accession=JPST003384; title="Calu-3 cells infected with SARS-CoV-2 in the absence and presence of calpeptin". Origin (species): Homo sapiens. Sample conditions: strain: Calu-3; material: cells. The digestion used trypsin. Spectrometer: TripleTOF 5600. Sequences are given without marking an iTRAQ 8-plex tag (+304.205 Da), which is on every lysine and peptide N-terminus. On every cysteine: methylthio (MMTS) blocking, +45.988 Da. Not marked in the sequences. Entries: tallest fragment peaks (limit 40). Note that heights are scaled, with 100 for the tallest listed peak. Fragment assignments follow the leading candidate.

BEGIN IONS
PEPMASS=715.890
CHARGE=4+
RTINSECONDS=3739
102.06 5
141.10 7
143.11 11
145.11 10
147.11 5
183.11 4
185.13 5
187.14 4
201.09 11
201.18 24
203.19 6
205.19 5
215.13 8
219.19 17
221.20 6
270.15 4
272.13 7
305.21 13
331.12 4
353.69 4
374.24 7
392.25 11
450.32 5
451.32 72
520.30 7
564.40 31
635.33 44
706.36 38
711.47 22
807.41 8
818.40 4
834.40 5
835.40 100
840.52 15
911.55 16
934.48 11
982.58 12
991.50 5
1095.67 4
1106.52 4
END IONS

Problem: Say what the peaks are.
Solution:
451.32	y1 +K
564.40	y2 +L
711.47	y3 +F
840.52	y4 +E
911.55	y5 +A
982.58	y6 +A
1095.67	y7 +L
392.25	b1 +S
520.30	b2 +Q
635.33	b3 +D
706.36	b4 +A
835.40	b5 +E
934.48	b6 +V
991.50	b7 +G
1106.52	b8 +D
818.40	b5-17
807.41	a5
331.12	int. GDGT
102.06	imm. E
305.21	whole tag

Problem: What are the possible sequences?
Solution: SQDAEVGDGTTSVTLLAAEFLK - almost certain

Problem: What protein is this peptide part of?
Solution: T-complex protein 1 subunit eta (CCT7, Q99832), residues 85 to 106.

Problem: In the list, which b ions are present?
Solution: b1, b2, b3, b4, b5, b6, b7 and b8.

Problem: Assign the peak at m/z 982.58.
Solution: m/z 982.58: y6, the last 6 residues (AAEFLK), charge 1+.